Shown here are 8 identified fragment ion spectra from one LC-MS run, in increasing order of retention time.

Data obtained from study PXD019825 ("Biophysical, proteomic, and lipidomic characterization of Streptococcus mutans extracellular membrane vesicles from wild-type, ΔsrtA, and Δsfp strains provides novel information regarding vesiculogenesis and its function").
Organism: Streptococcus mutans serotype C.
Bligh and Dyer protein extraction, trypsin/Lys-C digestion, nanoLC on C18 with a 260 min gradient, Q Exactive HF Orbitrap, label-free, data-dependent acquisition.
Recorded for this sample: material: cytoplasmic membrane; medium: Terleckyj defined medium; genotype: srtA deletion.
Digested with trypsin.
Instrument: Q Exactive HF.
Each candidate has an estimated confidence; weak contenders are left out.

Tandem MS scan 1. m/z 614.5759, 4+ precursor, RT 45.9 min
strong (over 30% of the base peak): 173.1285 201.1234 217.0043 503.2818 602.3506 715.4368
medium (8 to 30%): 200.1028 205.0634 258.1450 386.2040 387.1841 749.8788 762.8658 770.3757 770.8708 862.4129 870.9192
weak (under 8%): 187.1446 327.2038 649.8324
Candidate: TVAQIEKERDEAQNQLVVQEK
P(correct): 0.90
Lower-ranked matches: none found
Intensity explained: 79%; Cleavages seen: 5 of 20; Observed mass: 2454.274 Da
Peaks accounted for: 503.2818 (y4), 602.3506 (y5), 715.4368 (y6), 201.1234 (b2), 749.8788 (b13²⁺), 258.1450 (y2-H2O), 386.2040 (y3-H2O), 387.1841 (y3-NH3), 862.4129 (b15-NH3²⁺), 173.1285 (a2), 200.1028 (int(AQ)), 327.2038 (int(VVQ))

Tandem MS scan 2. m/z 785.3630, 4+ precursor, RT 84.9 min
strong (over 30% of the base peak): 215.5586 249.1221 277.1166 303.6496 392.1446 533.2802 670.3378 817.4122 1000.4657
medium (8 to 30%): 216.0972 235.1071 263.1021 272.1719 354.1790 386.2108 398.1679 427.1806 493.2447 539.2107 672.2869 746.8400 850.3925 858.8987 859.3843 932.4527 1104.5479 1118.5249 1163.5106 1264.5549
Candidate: YSNDLKDFIADNHLDLTYSNEHFNPR
P(correct): 0.90
Lower-ranked matches: none found
Intensity explained: 32%; Cleavages seen: 8 of 25; Observed mass: 3137.423 Da
Peaks accounted for: 272.1719 (y2), 386.2108 (y3), 533.2802 (y4), 670.3378 (y5), 1000.4657 (y8), 1163.5106 (y9), 1264.5549 (y10), 746.8400 (y12²⁺)

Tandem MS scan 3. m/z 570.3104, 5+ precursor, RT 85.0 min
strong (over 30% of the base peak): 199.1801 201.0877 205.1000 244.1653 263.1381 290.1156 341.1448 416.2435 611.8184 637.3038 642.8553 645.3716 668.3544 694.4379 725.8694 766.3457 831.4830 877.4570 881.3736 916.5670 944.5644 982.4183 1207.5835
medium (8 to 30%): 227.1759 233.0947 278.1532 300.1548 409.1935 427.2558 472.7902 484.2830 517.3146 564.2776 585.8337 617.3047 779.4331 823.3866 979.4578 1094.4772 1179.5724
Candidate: VRDIPLHLPENIDLTVRGEC[+57.0215]YLPK
P(correct): 0.90
Lower-ranked matches: none found
Intensity explained: 41%; Cleavages seen: 9 of 23; Observed mass: 2846.516 Da
Peaks accounted for: 244.1653 (y2), 611.8184 (y10²⁺), 668.3544 (y11²⁺), 725.8694 (y12²⁺), 484.2830 (b4), 831.4830 (b7), 416.2435 (b7²⁺), 944.5644 (b8), 472.7902 (b8²⁺), 585.8337 (b10²⁺), 642.8553 (b11²⁺), 916.5670 (a8), 341.1448 (int(PEN))
Probably co-isolated: LIEAVAETDEDLMMK [z=3] - 227.1759 (b2), 278.1532 (y2), 409.1935 (y3), 427.2558 (b4), 637.3038 (y5), 766.3457 (y6), 881.3736 (y7), 982.4183 (y8)

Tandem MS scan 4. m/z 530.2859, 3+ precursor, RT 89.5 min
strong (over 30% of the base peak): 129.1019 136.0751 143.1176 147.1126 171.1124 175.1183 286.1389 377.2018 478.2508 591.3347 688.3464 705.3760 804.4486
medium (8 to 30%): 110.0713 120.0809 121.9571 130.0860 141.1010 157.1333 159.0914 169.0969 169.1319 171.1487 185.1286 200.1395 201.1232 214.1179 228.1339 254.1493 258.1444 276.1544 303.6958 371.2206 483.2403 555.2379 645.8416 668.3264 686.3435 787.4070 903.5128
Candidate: LDGIESAVVNLTTEK
P(correct): 0.98
Lower-ranked matches: none found
Intensity explained: 69%; Cleavages seen: 9 of 14; Observed mass: 1587.836 Da
Peaks accounted for: 147.1126 (y1), 276.1544 (y2), 377.2018 (y3), 478.2508 (y4), 591.3347 (y5), 705.3760 (y6), 804.4486 (y7), 903.5128 (y8), 286.1389 (b3), 129.1019 (y1-H2O), 130.0860 (y1-NH3), 688.3464 (y6-NH3), 668.3264 (b7-H2O), 201.1232 (a2), 258.1444 (a3), 143.1176 (int(GI-CO)), 171.1124 (int(GI)), 200.1395 (int(NL-CO)), 214.1179 (int(VN)), 228.1339 (int(NL))

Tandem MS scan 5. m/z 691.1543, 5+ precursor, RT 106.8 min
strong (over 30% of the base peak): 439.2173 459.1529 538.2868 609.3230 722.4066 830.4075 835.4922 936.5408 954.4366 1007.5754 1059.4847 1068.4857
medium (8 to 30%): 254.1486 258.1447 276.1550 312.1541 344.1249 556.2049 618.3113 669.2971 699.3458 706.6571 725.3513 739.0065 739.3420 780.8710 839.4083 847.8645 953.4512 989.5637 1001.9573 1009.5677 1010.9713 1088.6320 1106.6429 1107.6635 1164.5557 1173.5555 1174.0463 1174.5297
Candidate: EVTLSEHEQKPHYVPMDDPLVATLLAVYEK
P(correct): 0.90
Lower-ranked matches: none found
Intensity explained: 79%; Cleavages seen: 13 of 29; Observed mass: 3450.735 Da
Peaks accounted for: 276.1550 (y2), 439.2173 (y3), 538.2868 (y4), 609.3230 (y5), 722.4066 (y6), 835.4922 (y7), 936.5408 (y8), 1007.5754 (y9), 1106.6429 (y10), 839.4083 (b14²⁺), 953.4512 (b16²⁺), 1010.9713 (b17²⁺), 1068.4857 (b18²⁺), 1173.5555 (b20²⁺), 258.1447 (y2-H2O), 989.5637 (y9-H2O), 1088.6320 (y10-H2O), 312.1541 (b3-H2O), 1164.5557 (b10-NH3), 699.3458 (b12-H2O²⁺), 780.8710 (b13-H2O²⁺), 830.4075 (b14-H2O²⁺), 1059.4847 (b18-H2O²⁺), 344.1249 (int(PMD)), 459.1529 (int(PMDD)), 556.2049 (int(PMDDP))

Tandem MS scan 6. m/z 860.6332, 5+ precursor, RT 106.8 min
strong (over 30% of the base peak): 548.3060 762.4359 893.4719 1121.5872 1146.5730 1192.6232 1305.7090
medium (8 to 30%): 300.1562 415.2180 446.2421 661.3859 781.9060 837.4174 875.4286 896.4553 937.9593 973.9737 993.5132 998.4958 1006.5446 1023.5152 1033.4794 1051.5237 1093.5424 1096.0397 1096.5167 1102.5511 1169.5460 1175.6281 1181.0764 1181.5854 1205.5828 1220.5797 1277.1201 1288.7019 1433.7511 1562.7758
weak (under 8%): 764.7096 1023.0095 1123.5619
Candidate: VAYENTHFALENGFRPVVGTTGFTQEQIADLMTLSADKK
P(correct): 0.90
Lower-ranked matches: none found
Intensity explained: 68%; Cleavages seen: 18 of 38; Observed mass: 4298.130 Da
Peaks accounted for: 548.3060 (y5), 661.3859 (y6), 762.4359 (y7), 893.4719 (y8), 1006.5446 (y9), 1121.5872 (y10), 1192.6232 (y11), 1305.7090 (y12), 1433.7511 (y13), 781.9060 (y14²⁺), 896.4553 (y16²⁺), 998.4958 (y18²⁺), 1033.4794 (b9), 1146.5730 (b10), 875.4286 (b15²⁺), 1023.0095 (b18²⁺), 1051.5237 (b19²⁺), 1181.0764 (b22²⁺), 1288.7019 (y12-NH3), 837.4174 (y15-NH3²⁺), 1093.5424 (b20-NH3²⁺), 300.1562 (int(IAD))

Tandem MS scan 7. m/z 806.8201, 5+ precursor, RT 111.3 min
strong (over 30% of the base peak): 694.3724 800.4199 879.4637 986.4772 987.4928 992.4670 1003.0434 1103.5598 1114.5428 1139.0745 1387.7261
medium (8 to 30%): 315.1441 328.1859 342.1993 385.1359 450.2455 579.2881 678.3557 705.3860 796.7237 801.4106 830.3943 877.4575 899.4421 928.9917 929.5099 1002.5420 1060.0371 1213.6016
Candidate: KVSDEQLWQVLDIAQASDFVNQKPGKLDAQVEAFGR
P(correct): 0.90
Lower-ranked matches: none found
Intensity explained: 81%; Cleavages seen: 16 of 35; Observed mass: 4029.064 Da
Peaks accounted for: 450.2455 (y4), 579.2881 (y5), 678.3557 (y6), 877.4575 (y8), 992.4670 (y9), 1387.7261 (y13), 694.3724 (y13²⁺), 879.4637 (y16²⁺), 928.9917 (y17²⁺), 1002.5420 (y18²⁺), 1060.0371 (y19²⁺), 1103.5598 (y20²⁺), 1139.0745 (y21²⁺), 800.4199 (b7), 986.4772 (b8), 1114.5428 (b9), 1213.6016 (b10), 315.1441 (int(WQ)), 328.1859 (int(VLD)), 342.1993 (int(LDI)), 1003.0434 (y18²⁺ M+1)

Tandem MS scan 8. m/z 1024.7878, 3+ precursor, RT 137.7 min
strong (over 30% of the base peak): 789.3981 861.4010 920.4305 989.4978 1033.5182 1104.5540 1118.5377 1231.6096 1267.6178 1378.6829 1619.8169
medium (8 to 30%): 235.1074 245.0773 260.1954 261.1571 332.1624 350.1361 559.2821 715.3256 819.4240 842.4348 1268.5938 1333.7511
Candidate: SFDEASTMYDSLNSGSIYALMDDEAVLK
P(correct): 0.90
Lower-ranked matches: none found
Intensity explained: 38%; Cleavages seen: 8 of 27; Observed mass: 3071.342 Da
Peaks accounted for: 260.1954 (y2), 789.3981 (y7), 920.4305 (y8), 1033.5182 (y9), 1104.5540 (y10), 1267.6178 (y11), 235.1074 (b2), 350.1361 (b3)